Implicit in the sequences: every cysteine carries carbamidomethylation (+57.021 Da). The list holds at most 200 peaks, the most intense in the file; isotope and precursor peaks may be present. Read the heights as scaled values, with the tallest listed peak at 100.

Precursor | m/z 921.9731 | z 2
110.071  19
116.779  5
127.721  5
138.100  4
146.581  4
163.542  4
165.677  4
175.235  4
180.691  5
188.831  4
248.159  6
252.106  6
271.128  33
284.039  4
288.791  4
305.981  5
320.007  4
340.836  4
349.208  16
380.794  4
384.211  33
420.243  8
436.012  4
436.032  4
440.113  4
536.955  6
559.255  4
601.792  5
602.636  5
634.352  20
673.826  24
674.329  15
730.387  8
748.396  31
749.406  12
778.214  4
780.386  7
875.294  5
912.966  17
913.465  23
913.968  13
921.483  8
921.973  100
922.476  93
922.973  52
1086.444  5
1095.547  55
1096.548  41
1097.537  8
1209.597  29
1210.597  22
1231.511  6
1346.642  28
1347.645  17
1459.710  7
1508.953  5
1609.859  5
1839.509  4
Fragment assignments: 248.16 (y2 +TK), 349.21 (y3 +T), 420.24 (y4 +A), 780.39 (y7 +CSL), 1095.55 (y10 +PAF), 1209.60 (y11 +N), 1346.64 (y12 +H), 673.83 (y12²⁺), 271.13 (b2 +[Acetyl]-VE), 384.21 (b3 +L), 634.35 (b5 +LH), 748.40 (b6 +N), 730.39 (b6-H2O), 912.97 (p-H2O²⁺), 913.47 (p-NH3²⁺), 921.97 (p²⁺), 252.11 (internal HN), 110.07 (imm H), 674.33 (y12²⁺ 13C), 749.41 (b6 13C), 913.97 (p-NH3²⁺ 13C), 922.48 (p²⁺ 13C), 922.97 (p²⁺ 13C2), 1096.55 (y10 13C), 1210.60 (y11 13C), 1347.65 (y12 13C)
Best hit: [Acetyl]-VELLHNPAFCSLATTK (confidence 99%)
Modified residues: acetylation on the N-terminus; Chemical formula: C82H131N21O25S; Precursor mass error: -1.6 ppm; Explained intensity: 83%; Bonds covered: 9 of 15; Stretches of unproven order: V1-E2, P7-F9, C10-L12, T15-K16

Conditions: Sample source (organism): Homo sapiens. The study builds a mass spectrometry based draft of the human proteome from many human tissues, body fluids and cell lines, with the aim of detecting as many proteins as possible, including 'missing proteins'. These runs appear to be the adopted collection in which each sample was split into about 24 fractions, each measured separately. Peptides were produced with trypsin as the protease. Fragmentation was carried out by HCD.